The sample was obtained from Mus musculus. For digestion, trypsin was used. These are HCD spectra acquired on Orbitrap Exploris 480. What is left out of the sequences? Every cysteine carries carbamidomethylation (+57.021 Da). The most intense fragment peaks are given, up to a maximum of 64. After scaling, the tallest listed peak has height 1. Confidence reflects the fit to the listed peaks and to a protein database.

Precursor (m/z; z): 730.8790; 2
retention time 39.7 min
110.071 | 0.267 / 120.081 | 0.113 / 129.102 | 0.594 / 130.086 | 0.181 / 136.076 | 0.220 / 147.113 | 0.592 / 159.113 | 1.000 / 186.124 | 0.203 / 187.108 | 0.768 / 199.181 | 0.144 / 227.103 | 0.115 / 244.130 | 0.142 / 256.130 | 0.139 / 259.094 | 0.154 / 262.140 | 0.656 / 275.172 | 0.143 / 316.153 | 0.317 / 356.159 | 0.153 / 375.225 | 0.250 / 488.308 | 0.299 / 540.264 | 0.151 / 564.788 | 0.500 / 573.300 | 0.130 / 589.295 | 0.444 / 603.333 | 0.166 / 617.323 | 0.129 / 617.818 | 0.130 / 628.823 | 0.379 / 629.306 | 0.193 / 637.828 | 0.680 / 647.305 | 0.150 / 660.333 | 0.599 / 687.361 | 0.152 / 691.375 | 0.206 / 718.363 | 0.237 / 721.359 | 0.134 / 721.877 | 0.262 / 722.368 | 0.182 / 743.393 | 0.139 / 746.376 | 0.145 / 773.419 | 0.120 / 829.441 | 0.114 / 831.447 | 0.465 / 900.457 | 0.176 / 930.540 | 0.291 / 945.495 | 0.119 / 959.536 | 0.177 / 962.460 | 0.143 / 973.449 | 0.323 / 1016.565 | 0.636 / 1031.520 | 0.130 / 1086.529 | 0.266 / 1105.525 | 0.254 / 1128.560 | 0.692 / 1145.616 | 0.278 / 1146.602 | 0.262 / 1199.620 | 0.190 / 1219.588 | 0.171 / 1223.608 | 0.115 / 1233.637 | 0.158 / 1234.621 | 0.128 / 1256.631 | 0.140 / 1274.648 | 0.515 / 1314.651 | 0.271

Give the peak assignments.
y1 +K = 147.11; y2 +D = 262.14; y3 +L = 375.23; y4 +I = 488.31; y5 +D = 603.33; y6 +D = 718.36; y7 +I = 831.45; y8 +K = 959.54; y9 +G = 1016.57; y10 +E = 1145.62; y10++ = 573.30; y11 +E = 1274.65; y11++ = 637.83; y12++ +V = 687.36; b2 +SV = 187.11; b3 +E = 316.15; b7 = 743.39; b9 +DD = 973.45; b10 +I = 1086.53; b11 +L = 1199.62; b12 +D = 1314.65; y1-H2O = 129.10; y1-NH3 = 130.09; y2-H2O = 244.13; y10-NH3++ = 564.79; y11-H2O = 1256.63; y11-H2O++ = 628.82; a2 = 159.11; p-H2O++ = 721.88; p-NH3++ = 722.37; internal-GK = 186.12; internal-EE = 259.09

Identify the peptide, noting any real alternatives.
#1 SVEEGKIDDILDK (confidence 99%)

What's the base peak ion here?
The ion a2 accounts for m/z 159.113: the first 2 residues (SV), charge 1+, minus CO.

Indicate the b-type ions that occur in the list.
b2, b3, b7, b9, b10, b11 and b12.

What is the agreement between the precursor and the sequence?
The m/z calculates to 730.8776, so the error is +1.9 ppm.